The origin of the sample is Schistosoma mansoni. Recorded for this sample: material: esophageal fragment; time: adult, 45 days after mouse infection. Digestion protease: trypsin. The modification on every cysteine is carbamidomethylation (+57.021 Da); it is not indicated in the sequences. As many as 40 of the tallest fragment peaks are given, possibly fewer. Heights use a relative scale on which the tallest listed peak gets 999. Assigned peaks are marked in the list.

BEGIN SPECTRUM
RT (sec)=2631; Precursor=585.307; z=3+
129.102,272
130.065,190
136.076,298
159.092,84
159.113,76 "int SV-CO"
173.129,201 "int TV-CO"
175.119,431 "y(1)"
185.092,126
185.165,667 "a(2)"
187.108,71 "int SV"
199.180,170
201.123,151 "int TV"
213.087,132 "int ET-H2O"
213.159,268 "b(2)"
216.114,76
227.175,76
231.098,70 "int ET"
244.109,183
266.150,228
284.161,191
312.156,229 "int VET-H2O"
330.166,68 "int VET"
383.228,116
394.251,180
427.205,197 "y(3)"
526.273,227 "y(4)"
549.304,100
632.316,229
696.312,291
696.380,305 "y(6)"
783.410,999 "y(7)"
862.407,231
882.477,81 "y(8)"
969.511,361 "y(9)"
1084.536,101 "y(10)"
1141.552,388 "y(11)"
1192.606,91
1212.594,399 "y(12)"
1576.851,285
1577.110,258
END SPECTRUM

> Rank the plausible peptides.
LVETVAGDSVSGIVHDR
Match confidence: near certain, 99%
Other contenders: none found

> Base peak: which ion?
m/z 783.410 is identified as y(7), representing the last 7 residues (SGIVHDR), charge 1+.

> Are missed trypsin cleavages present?
Missed cleavages: none.

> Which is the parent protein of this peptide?
Tyrosinase_Cu-bd domain-containing protein (A0A5K4F665), residues 1510 to 1526 (other genes whose proteins hold it: 1).

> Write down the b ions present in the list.
b2.